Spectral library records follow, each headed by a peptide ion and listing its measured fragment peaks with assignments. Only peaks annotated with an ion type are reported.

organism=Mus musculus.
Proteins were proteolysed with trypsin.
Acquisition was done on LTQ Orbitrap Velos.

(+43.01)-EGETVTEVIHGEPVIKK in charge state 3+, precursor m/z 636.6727
- 102.055[506] Imm-E
- 110.071[561] Imm-H
- 129.102[999] y1-H2O
- 130.086[193] y1-NH3
- 145.061[443] a1
- 147.113[276] y1
- 169.061[94] int. GE-H2O
- 169.134[97] int. PV-CO
- 173.056[694] b1
- 173.129[132] int. TV-CO
- 187.072[167] int. GE
- 197.128[58] int. PV
- 201.124[123] int. TV
- 213.087[65] int. ET-H2O
- 230.077[258] b2
- 231.098[158] int. ET
- 242.187[91] int. IK
- 270.109[122] int. GET-H2O
- 275.208[292] y2
- 288.119[177] int. GET
- 330.167[216] int. ETV
- 359.122[77] b3
- 388.291[58] y3
- 429.234[54] int. VTEV
- 442.157[103] b4-H2O
- 454.272[145] y8++
- 510.814[77] y9++
- 560.347[75] y10++
- 584.415[255] y5
- 616.357[78] y11-NH3++
- 624.867[91] y11++
- 675.394[677] y12++
- 724.929[262] y13++
- 770.477[375] y7
- 775.456[303] y14++
- 859.479[75] y16-H2O++
- 868.486[282] y16++
- 907.539[489] y8
- 1020.624[244] y9
- 1119.696[132] y10
- 1248.740[94] y11
- 1349.797[133] y12
Conf.: 0.90